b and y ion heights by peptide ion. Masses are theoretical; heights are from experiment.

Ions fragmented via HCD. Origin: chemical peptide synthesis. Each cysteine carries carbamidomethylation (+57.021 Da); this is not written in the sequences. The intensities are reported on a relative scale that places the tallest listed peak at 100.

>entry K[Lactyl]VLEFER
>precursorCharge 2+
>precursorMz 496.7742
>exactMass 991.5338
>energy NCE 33
mass | Relative intensity % | assignment
----- | ----- | -----
175.119 | 15.3 | y(1)
300.192 | 10.9 | b(2)
304.162 | 1.9 | y(2)
413.276 | 3.1 | b(3)
451.230 | 14.3 | y(3)
580.273 | 18.9 | y(4)
689.387 | 0.5 | b(5)
693.357 | 100.0 | y(5)
792.425 | 25.6 | y(6)
$$$$

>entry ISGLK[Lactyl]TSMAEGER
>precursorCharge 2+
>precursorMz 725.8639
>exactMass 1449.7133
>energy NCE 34
mass | Relative intensity % | assignment
----- | ----- | -----
175.119 | 17.0 | y(1)
201.123 | 9.6 | b(2)
258.145 | 20.2 | b(3)
304.162 | 1.5 | y(2)
361.183 | 12.8 | y(3)
371.229 | 9.5 | b(4)
490.226 | 6.3 | y(4)
540.753 | 4.9 | y(9) 2+
561.263 | 13.1 | y(5)
571.345 | 2.0 | b(5)
597.295 | 1.5 | y(10) 2+
625.806 | 1.0 | y(11) 2+
669.322 | 1.4 | y(12) 2+
692.303 | 13.9 | y(6)
779.335 | 47.0 | y(7)
880.383 | 100.0 | y(8)
1080.499 | 57.9 | y(9)
1193.583 | 4.2 | y(10)
1250.604 | 21.5 | y(11)
1337.637 | 13.5 | y(12)
$$$$

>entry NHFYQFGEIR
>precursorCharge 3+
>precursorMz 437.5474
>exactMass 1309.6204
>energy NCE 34
mass | Relative intensity % | assignment
----- | ----- | -----
175.119 | 100.0 | y(1)
252.109 | 78.6 | b(2)
288.203 | 74.6 | y(2)
399.178 | 86.1 | b(3)
417.246 | 13.0 | y(3)
419.188 | 33.3 | b(6) 2+
474.267 | 88.6 | y(4)
562.241 | 31.3 | b(4)
621.336 | 45.1 | y(5)
$$$$

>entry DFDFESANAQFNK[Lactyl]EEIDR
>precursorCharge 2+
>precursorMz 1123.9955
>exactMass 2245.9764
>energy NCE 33
mass | Relative intensity % | assignment
----- | ----- | -----
175.119 | 80.3 | y(1)
263.103 | 74.2 | b(2)
290.146 | 15.6 | y(2)
378.130 | 100.0 | b(3)
403.230 | 23.5 | y(3)
532.273 | 37.4 | y(4)
654.241 | 14.8 | b(5)
661.315 | 27.9 | y(5)
661.323 | 27.9 | y(10) 2+
861.431 | 19.6 | y(6)
975.474 | 53.5 | y(7)
1122.543 | 92.8 | y(8)
1250.601 | 58.5 | y(9)
1321.638 | 55.7 | y(10)
1435.681 | 77.7 | y(11)
1506.718 | 36.1 | y(12)
1593.750 | 65.1 | y(13)
1722.793 | 20.1 | y(14)
$$$$